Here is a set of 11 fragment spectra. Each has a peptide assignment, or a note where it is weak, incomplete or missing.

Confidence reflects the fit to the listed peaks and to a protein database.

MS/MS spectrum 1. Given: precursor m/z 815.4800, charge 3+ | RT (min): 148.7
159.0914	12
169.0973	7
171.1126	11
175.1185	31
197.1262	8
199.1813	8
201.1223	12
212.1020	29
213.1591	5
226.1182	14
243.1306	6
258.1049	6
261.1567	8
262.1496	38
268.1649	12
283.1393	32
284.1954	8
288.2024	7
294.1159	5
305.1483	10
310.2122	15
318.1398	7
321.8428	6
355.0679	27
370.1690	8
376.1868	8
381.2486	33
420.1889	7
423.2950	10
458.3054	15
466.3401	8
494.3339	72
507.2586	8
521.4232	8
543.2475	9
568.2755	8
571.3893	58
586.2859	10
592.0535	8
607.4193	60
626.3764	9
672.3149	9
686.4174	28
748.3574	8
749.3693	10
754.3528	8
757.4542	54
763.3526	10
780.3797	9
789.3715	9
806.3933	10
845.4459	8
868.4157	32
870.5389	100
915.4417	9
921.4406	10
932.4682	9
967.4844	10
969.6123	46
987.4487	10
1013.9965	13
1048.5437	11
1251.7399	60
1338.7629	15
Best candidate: APVIIIPQSSVSPNAVIADLGLIR selected as M+1 (confidence 0.90)
Formula: C111H191N29O32; Calculated mass: 2442.4210 Da; Taxon: Homo sapiens
Peak annotations: 175.1185 is y1, 288.2024 is y2, 458.3054 is y4, 571.3893 is y5, 686.4174 is y6, 757.4542 is y7, 870.5389 is y8, 969.6123 is y9, 1251.7399 is y12, 626.3764 is y12++, 1338.7629 is y13, 169.0973 is b2, 268.1649 is b3, 381.2486 is b4, 494.3339 is b5, 607.4193 is b6, 466.3401 is a5, 171.1126 is internal AV, 197.1262 is internal PV, 212.1020 is internal PN, 213.1591 is internal VI, 226.1182 is internal PQ, 283.1393 is internal PNA, 284.1954 is internal AVI, 310.2122 is internal PVI, 370.1690 is internal SPNA, 423.2950 is internal PVII, 586.2859 is internal PQSSVS

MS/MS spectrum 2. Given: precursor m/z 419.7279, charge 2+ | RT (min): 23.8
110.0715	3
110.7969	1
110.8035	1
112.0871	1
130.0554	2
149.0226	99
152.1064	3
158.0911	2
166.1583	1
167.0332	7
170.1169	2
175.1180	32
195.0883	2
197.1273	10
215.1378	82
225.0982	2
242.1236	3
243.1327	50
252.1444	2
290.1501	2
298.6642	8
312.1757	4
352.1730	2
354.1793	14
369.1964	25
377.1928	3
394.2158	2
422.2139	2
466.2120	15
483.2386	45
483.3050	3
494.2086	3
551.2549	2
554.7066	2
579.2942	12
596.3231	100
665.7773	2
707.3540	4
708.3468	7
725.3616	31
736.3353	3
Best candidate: LELNGHR (confidence 0.99)
Formula: C35H59N13O11; Calculated mass: 837.4457 Da; Taxon: Homo sapiens
Peak annotations: 175.1180 is y1, 312.1757 is y2, 369.1964 is y3, 483.2386 is y4, 242.1236 is y4++, 596.3231 is y5, 298.6642 is y5++, 725.3616 is y6, 243.1327 is b2, 158.0911 is y1-NH3, 352.1730 is y3-NH3, 466.2120 is y4-NH3, 579.2942 is y5-NH3, 290.1501 is y5-NH3++, 707.3540 is y6-H2O, 354.1793 is y6-H2O++, 215.1378 is a2, 195.0883 is internal GH, 422.2139 is internal LNGH, 110.0715 is imm(H), 112.0871 is imm(R-NH3)

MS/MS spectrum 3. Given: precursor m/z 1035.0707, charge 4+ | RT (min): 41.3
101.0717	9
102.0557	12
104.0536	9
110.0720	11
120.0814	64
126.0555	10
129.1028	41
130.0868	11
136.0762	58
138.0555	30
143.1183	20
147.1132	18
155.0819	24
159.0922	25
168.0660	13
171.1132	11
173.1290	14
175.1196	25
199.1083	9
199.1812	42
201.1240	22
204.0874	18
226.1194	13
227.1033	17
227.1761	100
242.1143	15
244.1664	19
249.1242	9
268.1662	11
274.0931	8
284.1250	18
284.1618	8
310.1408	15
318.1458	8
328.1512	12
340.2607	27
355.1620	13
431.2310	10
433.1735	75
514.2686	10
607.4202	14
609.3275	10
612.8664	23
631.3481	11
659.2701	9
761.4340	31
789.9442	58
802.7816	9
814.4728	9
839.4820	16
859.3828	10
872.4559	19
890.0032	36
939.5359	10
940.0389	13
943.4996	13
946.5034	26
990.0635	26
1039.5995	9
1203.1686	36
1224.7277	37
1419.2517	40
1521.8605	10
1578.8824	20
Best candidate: LLLPGIYTVSATAPGYDPETVTVTVGPAEPTLVNFHLKR (confidence 0.90)
Formula: C191H302N46O56; Calculated mass: 4136.2198 Da; Taxon: Homo sapiens
Peak annotations: 175.1196 is y1, 814.4728 is y6, 1224.7277 is y10, 612.8664 is y10++, 1521.8605 is y13, 761.4340 is y13++, 1578.8824 is y14, 789.9442 is y14++, 839.4820 is y15++, 890.0032 is y16++, 939.5359 is y17++, 990.0635 is y18++, 1039.5995 is y19++, 1203.1686 is y22++, 1419.2517 is y26++, 946.5034 is y26+++, 227.1761 is b2, 340.2607 is b3, 607.4202 is b6, 199.1812 is a2, 143.1183 is internal GI-CO, 155.0819 is internal PG, 171.1132 is internal GI, 173.1290 is internal TV-CO, 199.1083 is internal PT, 201.1240 is internal TV, 226.1194 is internal APG, 227.1033 is internal PE, 268.1662 is internal LPG, 310.1408 is internal PET-H2O, 318.1458 is internal PGY, 328.1512 is internal PET, 355.1620 is internal GPAE, 431.2310 is internal PGIY, 433.1735 is internal PGYD, 609.3275 is internal PAEPTL, 631.3481 is internal PGIYTV, 659.2701 is internal PGYDPE, 102.0557 is imm(E), 110.0720 is imm(H), 120.0814 is imm(F), 136.0762 is imm(Y), 940.0389 is y17++ 13C

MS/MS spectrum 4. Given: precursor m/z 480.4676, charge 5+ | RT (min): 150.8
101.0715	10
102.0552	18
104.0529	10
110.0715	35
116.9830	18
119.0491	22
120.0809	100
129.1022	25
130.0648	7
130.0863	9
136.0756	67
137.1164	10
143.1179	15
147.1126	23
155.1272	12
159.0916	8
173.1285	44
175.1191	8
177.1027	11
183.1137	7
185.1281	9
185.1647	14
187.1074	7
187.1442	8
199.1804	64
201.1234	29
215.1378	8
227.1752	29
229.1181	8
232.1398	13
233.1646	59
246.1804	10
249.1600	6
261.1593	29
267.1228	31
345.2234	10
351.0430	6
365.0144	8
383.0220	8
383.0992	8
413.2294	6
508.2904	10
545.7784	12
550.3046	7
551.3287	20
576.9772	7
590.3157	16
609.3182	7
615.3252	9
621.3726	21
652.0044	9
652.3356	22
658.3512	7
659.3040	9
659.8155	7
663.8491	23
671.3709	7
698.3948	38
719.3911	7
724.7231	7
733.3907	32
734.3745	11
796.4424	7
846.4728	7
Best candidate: ILSLQN[+0.9840]HHIIENNHILYLGR (confidence 0.55); ILSLQ[+0.9840]NHHIIENNHILYLGR (confidence 0.35); ILSLQNHHIIENNHILYLGR selected as M+1 (confidence 0.05)
Taxon: Homo sapiens
Peak annotations for the leading candidate: 175.1191 is y1, 232.1398 is y2, 345.2234 is y3, 508.2904 is y4, 621.3726 is y5, 550.3046 is y9++, 671.3709 is y11++, 796.4424 is y13++, 576.9772 is y14+++, 615.3252 is y15+++, 724.7231 is y18+++, 227.1752 is b2, 719.3911 is y12-NH3++, 199.1804 is a2, 101.0715 is imm(Q), 102.0552 is imm(E), 110.0715 is imm(H), 136.0756 is imm(Y)

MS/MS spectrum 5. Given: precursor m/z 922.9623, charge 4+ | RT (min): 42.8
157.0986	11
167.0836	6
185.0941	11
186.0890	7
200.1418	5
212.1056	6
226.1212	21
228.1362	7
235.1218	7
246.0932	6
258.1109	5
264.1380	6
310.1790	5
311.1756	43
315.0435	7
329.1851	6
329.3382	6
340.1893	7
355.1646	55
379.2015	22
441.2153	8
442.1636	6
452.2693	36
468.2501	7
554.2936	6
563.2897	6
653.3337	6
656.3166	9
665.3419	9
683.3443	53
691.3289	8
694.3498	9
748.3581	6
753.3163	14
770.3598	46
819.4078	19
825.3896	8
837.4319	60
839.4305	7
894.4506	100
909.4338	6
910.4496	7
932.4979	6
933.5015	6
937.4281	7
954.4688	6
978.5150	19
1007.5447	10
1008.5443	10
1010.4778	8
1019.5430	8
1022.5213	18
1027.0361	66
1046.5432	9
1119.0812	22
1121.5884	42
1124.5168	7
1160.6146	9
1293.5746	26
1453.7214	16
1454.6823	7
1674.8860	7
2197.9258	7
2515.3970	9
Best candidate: ISQPQEPELMNANPSPPPSPSQQINLGPSSNPHAK (confidence 0.90)
Formula: C158H250N46O54S; Calculated mass: 3687.7951 Da; Taxon: Homo sapiens
Peak annotations: 452.2693 is y4, 653.3337 is y6, 837.4319 is y8, 894.4506 is y9, 1007.5447 is y10, 1121.5884 is y11, 1674.8860 is y16, 978.5150 is y19++, 1027.0361 is y20++, 1119.0812 is y22++, 329.1851 is b3, 554.2936 is b5, 683.3443 is b6, 909.4338 is b8, 1022.5213 is b9, 200.1418 is y2-H2O, 819.4078 is y8-H2O, 311.1756 is b3-H2O, 665.3419 is b6-H2O, 157.0986 is internal PS-CO, 167.0836 is internal PS-H2O, 185.0941 is internal PS, 186.0890 is internal NA, 212.1056 is internal NP, 226.1212 is internal QP, 228.1362 is internal IN, 235.1218 is internal PH, 246.0932 is internal MN, 258.1109 is internal QE, 340.1893 is internal PEL, 355.1646 is internal PQE, 379.2015 is internal PSPP, 441.2153 is internal SQPQ, 563.2897 is internal PSPPPS, 656.3166 is internal PELMNA, 694.3498 is internal PQEPEL, 1008.5443 is y10 13C

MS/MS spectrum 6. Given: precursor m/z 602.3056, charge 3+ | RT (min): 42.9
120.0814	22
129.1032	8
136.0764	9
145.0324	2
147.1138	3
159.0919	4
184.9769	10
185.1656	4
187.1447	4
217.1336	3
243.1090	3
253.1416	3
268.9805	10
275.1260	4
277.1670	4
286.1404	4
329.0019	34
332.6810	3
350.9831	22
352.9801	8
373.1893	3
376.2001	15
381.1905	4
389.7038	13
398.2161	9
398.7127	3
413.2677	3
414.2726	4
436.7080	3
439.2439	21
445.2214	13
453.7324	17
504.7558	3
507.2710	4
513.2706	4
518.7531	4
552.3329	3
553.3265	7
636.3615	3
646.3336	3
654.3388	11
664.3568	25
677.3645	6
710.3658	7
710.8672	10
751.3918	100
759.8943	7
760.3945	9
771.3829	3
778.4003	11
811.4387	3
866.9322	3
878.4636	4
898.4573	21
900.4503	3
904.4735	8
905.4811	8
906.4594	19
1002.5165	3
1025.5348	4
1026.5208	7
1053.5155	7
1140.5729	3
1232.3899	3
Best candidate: RPAGGPQNQFPFQFGR selected as M+1 (confidence 0.90)
Formula: C82H118N26O21; Calculated mass: 1802.8965 Da; Taxon: Homo sapiens
Peak annotations: 507.2710 is y4, 654.3388 is y5, 751.3918 is y6, 376.2001 is y6++, 898.4573 is y7, 1026.5208 is y8, 1140.5729 is y9, 439.2439 is b5, 664.3568 is b7, 332.6810 is b7++, 778.4003 is b8, 389.7038 is b8++, 906.4594 is b9, 453.7324 is b9++, 760.3945 is b8-H2O, 381.1905 is b8-NH3++, 445.2214 is b9-NH3++, 518.7531 is b10-NH3++, 636.3615 is a7, 878.4636 is a9, 243.1090 is internal QN, 373.1893 is internal QFP, 120.0814 is imm(F)

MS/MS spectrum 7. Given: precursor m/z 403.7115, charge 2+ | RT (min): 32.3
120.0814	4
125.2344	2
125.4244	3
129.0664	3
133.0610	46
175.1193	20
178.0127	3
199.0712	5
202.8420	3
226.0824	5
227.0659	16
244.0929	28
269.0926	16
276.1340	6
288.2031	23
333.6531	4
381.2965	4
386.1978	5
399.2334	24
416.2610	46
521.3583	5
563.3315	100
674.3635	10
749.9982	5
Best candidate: DQFQIR (confidence 0.95)
Formula: C35H55N11O11; Calculated mass: 805.4083 Da; Taxon: Homo sapiens
Peak annotations: 175.1193 is y1, 288.2031 is y2, 416.2610 is y3, 563.3315 is y4, 244.0929 is b2, 399.2334 is y3-NH3, 674.3635 is y5-NH3, 226.0824 is b2-H2O, 227.0659 is b2-NH3, 276.1340 is internal QF, 120.0814 is imm(F)

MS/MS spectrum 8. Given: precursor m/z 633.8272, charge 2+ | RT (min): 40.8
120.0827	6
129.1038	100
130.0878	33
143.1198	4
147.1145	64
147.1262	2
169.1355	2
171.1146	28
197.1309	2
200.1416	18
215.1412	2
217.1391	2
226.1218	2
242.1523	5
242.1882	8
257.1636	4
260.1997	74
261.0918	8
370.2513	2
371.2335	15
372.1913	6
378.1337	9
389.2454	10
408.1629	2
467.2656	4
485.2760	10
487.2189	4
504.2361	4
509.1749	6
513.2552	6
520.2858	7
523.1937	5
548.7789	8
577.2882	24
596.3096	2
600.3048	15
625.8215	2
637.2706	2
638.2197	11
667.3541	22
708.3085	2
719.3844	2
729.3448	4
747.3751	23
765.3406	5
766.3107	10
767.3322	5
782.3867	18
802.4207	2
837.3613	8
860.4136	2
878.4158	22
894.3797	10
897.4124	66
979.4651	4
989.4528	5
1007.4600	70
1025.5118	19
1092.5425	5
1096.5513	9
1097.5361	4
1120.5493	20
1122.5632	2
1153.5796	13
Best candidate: LGAKDDFMEIK (confidence 0.99)
Formula: C56H91N13O18S; Calculated mass: 1265.6326 Da; Taxon: Homo sapiens
Peak annotations: 147.1145 is y1, 260.1997 is y2, 389.2454 is y3, 520.2858 is y4, 667.3541 is y5, 782.3867 is y6, 897.4124 is y7, 1025.5118 is y8, 513.2552 is y8++, 1096.5513 is y9, 548.7789 is y9++, 1153.5796 is y10, 577.2882 is y10++, 171.1146 is b2, 242.1523 is b3, 370.2513 is b4, 485.2760 is b5, 600.3048 is b6, 747.3751 is b7, 878.4158 is b8, 1007.4600 is b9, 504.2361 is b9++, 1120.5493 is b10, 129.1038 is y1-H2O, 130.0878 is y1-NH3, 242.1882 is y2-H2O, 371.2335 is y3-H2O, 467.2656 is b5-H2O, 860.4136 is b8-H2O, 989.4528 is b9-H2O, 143.1198 is a2, 719.3844 is a7, 979.4651 is a9, 200.1416 is internal AK, 257.1636 is internal GAK, 261.0918 is internal ME, 372.1913 is internal GAKD, 378.1337 is internal DDF, 408.1629 is internal FME, 509.1749 is internal DDFM, 523.1937 is internal DFME, 120.0827 is imm(F)

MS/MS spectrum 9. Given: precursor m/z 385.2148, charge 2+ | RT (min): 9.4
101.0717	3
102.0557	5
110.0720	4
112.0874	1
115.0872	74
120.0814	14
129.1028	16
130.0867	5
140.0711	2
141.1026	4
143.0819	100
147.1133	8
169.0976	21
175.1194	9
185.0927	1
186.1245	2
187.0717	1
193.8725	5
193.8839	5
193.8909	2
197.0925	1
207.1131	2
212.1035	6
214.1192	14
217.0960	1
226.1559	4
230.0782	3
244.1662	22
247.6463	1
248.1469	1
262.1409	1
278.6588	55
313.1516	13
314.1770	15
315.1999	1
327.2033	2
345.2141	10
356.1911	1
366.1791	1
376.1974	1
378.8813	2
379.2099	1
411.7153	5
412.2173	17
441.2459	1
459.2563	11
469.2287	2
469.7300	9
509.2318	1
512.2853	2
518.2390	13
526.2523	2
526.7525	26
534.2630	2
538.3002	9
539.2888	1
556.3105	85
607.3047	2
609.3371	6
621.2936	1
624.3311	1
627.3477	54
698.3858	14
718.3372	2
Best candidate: AAAPNTPK (confidence 0.99)
Formula: C33H56N10O11; Calculated mass: 768.4130 Da; Taxon: Homo sapiens
Peak annotations: 147.1133 is y1, 244.1662 is y2, 345.2141 is y3, 459.2563 is y4, 556.3105 is y5, 278.6588 is y5++, 627.3477 is y6, 314.1770 is y6++, 698.3858 is y7, 143.0819 is b2, 214.1192 is b3, 129.1028 is y1-H2O, 130.0867 is y1-NH3, 226.1559 is y2-H2O, 327.2033 is y3-H2O, 441.2459 is y4-H2O, 538.3002 is y5-H2O, 539.2888 is y5-NH3, 609.3371 is y6-H2O, 509.2318 is b6-NH3, 115.0872 is a2, 186.1245 is a3, 141.1026 is internal AP-CO, 169.0976 is internal AP, 212.1035 is internal PN, 313.1516 is internal PNT

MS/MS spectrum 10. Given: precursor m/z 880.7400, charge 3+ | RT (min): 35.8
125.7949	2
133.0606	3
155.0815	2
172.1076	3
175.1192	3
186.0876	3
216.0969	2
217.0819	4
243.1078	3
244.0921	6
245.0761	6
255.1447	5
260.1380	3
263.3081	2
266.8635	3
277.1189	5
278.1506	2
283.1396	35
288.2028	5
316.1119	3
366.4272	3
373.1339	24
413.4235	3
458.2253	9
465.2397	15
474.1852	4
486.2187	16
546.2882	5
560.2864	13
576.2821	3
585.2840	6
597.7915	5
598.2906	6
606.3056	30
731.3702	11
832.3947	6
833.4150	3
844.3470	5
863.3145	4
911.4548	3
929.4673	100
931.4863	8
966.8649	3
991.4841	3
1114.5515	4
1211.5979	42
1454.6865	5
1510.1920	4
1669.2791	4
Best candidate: DEAGIVSQEEQGGQ[+0.9840]PGQPTGQEELR (confidence 0.90); DEAGIVSQEEQ[+0.9840]GGQPGQPTGQEELR (confidence 0.05)
Formula: C107H170N32O46; Calculated mass: 2639.1947 Da; Taxon: Homo sapiens
Peak annotations for the leading candidate: 175.1192 is y1, 288.2028 is y2, 546.2882 is y4, 731.3702 is y6, 929.4673 is y8, 465.2397 is y8++, 1114.5515 is y10, 1211.5979 is y11, 606.3056 is y11++, 1454.6865 is y14, 245.0761 is b2, 316.1119 is b3, 373.1339 is b4, 486.2187 is b5, 585.2840 is b6, 911.4548 is y8-H2O, 597.7915 is y11-NH3++, 217.0819 is a2, 458.2253 is a5, 155.0815 is internal PG, 186.0876 is internal QG, 216.0969 is internal SQ, 243.1078 is internal QGG, 244.0921 is internal GGQ[+0.9840], 283.1396 is internal PGQ, 474.1852 is internal SQEE, 598.2906 is y11-NH3++ 13C

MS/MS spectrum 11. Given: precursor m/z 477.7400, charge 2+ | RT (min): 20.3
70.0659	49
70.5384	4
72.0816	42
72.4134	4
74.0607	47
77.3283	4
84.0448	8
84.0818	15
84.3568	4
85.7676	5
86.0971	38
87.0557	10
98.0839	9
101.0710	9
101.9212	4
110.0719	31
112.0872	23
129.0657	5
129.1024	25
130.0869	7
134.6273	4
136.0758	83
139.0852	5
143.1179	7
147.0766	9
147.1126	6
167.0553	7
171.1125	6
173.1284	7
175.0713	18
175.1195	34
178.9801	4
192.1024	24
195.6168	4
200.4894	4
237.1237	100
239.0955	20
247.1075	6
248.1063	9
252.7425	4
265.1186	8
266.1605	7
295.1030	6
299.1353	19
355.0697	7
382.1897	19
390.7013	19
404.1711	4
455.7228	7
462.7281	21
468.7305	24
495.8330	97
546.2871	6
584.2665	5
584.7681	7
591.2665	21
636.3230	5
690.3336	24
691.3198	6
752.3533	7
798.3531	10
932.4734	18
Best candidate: TYVNSQSR (confidence 0.60)
Peak annotations: 175.1195 is y1, 265.1186 is b2, 247.1075 is b2-H2O, 74.0607 is a1, 237.1237 is a2, 468.7305 is precursor-H2O++, 72.0816 is imm(V), 84.0448 is imm(Q-NH3), 87.0557 is imm(N), 101.0710 is imm(Q), 112.0872 is imm(R-NH3), 136.0758 is imm(Y)

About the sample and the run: Species of origin: Homo sapiens. enzyme=trypsin. Fragmentation was carried out by HCD.